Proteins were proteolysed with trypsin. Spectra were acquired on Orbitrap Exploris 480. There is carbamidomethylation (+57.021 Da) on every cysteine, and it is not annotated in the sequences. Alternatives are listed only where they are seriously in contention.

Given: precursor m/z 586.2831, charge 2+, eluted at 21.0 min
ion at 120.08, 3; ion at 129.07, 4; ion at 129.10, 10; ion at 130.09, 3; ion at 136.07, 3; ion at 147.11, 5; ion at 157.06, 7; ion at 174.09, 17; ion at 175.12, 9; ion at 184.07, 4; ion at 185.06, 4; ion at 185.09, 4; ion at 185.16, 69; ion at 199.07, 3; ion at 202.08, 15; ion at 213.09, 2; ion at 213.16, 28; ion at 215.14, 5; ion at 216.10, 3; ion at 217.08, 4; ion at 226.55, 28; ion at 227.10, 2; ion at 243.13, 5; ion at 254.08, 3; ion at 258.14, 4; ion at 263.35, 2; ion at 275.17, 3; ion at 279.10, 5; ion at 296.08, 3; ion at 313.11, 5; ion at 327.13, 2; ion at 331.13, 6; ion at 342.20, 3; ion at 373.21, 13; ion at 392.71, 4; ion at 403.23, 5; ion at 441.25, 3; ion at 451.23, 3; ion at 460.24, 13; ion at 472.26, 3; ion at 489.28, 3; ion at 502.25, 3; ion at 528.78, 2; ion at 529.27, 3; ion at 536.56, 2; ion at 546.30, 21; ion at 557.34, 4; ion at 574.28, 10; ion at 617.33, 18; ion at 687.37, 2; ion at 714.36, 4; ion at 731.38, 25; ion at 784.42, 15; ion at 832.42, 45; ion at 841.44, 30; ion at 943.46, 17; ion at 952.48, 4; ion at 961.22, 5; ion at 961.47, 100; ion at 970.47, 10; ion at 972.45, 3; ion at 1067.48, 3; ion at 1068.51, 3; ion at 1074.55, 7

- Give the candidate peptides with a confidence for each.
  #1 NSEGPLNSPEK	very high, 99%

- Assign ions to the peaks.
  y1-H2O+ at 129.10, y1-NH3+ at 130.09, y1+ at 147.11, a2+ at 174.09, b2-H2O+ at 184.07, b2-NH3+ at 185.06, b2+ at 202.08, y2-H2O+ at 258.14, b3-H2O+ at 313.11, b3+ at 331.13, y3+ at 373.21, y7++ at 392.71, y4+ at 460.24, y5+ at 574.28, y6+ at 687.37, y7+ at 784.42, y8+ at 841.44, y9-H2O+ at 952.48